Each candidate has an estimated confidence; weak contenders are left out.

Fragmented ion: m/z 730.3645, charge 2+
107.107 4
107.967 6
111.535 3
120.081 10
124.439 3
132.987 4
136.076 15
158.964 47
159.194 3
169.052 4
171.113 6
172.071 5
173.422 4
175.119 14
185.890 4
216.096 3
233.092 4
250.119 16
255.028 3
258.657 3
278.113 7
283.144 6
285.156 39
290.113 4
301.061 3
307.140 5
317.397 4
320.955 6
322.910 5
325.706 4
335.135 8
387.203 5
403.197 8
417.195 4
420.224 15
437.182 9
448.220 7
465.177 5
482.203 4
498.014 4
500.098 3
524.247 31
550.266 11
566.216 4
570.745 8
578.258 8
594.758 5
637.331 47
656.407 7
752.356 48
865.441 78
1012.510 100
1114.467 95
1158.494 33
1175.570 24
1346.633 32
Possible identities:
  IGNYFLDLGYER	0.99
Modifications: none
Calculated monoisotopic mass: 1458.7143 Da
Error: +0.1 ppm
Backbone bonds with an ion: 9 of 11
From protein: Lysine--tRNA ligase (lysS, A0A060HGF0)
Position in protein: 528-539
Species: Nitrososphaera viennensis
Observed mass: 1458.714 Da
Assignments:
107.107 4 none
107.967 6 none
111.535 3 none
120.081 10 Imm-F
124.439 3 none
132.987 4 none
136.076 15 Imm-Y
158.964 47 none
159.194 3 none
169.052 4 none
171.113 6 b2
172.071 5 int GN
173.422 4 none
175.119 14 y1
185.890 4 none
216.096 3 none
233.092 4 none
250.119 16 int NY-CO
255.028 3 none
258.657 3 none
278.113 7 int NY
283.144 6 none
285.156 39 b3
290.113 4 none
301.061 3 none
307.140 5 none
317.397 4 none
320.955 6 none
322.910 5 none
325.706 4 none
335.135 8 int GNY
387.203 5 none
403.197 8 none
417.195 4 none
420.224 15 a4
437.182 9 none
448.220 7 b4
465.177 5 none
482.203 4 int GNYF
498.014 4 none
500.098 3 none
524.247 31 y4
550.266 11 none
566.216 4 none
570.745 8 none
578.258 8 b5-NH3
594.758 5 none
637.331 47 y5
656.407 7 none
752.356 48 y6
865.441 78 y7
1012.510 100 y8
1114.467 95 none
1158.494 33 none
1175.570 24 y9
1346.633 32 y11

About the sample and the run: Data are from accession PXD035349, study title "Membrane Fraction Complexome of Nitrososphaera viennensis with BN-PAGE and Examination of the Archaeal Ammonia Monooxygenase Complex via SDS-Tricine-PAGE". Derived from Nitrososphaera viennensis EN76. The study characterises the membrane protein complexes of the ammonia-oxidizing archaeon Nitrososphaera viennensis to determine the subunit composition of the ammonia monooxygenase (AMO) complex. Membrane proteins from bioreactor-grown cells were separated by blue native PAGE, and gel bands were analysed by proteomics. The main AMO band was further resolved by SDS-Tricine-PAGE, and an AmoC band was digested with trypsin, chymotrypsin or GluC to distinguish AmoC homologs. Membrane fractions were isolated by ultracentrifugation, solubilised with DDM and separated by 3-12% BN-PAGE or 15% SDS-Tricine-PAGE. Gel bands were reduced, alkylated and digested with trypsin, chymotrypsin or GluC, then desalted on C18 StageTips. Analysis by nanoLC-MS/MS on a Q Exactive HF-X with HCD. Sample details: strain: EN76; material: membrane fraction; medium: freshwater medium with ammonium chloride and pyruvate; setting: continuous bioreactor culture; extract: n-dodecyl-beta-D-maltoside solubilised membrane proteins, gel bands. The digest was prepared with trypsin. Multiply charged fragments may be listed at their singly charged m/z, since the data were charge-deconvoluted.